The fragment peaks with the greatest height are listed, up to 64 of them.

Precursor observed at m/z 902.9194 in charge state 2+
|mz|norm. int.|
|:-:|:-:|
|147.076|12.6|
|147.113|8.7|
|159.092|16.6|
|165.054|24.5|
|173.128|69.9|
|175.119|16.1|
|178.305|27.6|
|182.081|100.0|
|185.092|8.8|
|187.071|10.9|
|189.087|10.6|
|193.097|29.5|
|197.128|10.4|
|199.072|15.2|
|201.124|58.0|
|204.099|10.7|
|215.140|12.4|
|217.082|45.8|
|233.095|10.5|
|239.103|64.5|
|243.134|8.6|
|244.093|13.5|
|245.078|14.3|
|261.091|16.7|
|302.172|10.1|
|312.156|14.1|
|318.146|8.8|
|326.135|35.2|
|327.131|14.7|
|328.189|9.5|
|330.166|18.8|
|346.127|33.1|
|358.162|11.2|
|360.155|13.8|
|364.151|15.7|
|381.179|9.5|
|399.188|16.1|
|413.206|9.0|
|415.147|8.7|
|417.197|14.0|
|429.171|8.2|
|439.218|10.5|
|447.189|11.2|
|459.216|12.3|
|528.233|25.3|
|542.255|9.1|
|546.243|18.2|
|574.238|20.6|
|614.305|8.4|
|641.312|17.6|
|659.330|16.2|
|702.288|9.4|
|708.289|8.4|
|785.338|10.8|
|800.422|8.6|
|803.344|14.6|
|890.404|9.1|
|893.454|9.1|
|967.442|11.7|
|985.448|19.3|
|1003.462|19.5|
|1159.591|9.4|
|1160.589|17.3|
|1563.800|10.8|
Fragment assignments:
y1 +Y	182.08
y2 +G	239.10
y3 +S	326.14
y4 +L	439.22
b2 +SI	201.12
b3 +T	302.17
b4 +D	417.20
b5 +E	546.24
b6 +L	659.33
b9 +DQT	1003.46
b4-H2O	399.19
b5-H2O	528.23
b6-H2O	641.31
b9-H2O	985.45
a2	173.13
int(TD-CO)	189.09
int(IT-H2O)	197.13
int(TD-H2O)	199.07
int(IT)	215.14
int(TD)	217.08
int(EL)	243.13
int(DQ)	244.09
int(DE)	245.08
int(ITD-H2O)	312.16
int(ITD)	330.17
int(TDE)	346.13
int(DEL)	358.16
int(FSE)	364.15
Plausible peptides: {"SITDELDQTFSELSGY": "90%"}
Chemical formula: C78H117N17O32 | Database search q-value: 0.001 | Precursor neutral mass: 1803.824 Da | Stretches of unproven order: S1-I2, D7-T9, F10-E12

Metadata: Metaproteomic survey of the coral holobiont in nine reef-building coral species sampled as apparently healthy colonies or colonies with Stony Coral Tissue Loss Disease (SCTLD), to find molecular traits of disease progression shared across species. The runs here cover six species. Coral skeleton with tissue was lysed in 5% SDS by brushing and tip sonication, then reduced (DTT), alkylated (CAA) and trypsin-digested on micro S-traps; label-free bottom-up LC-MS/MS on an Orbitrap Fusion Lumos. Sample conditions: organism: Pseudodiploria strigosa; material: coral nubbin (tissue with skeleton). Protease: trypsin. Instrument used: Orbitrap Fusion Lumos.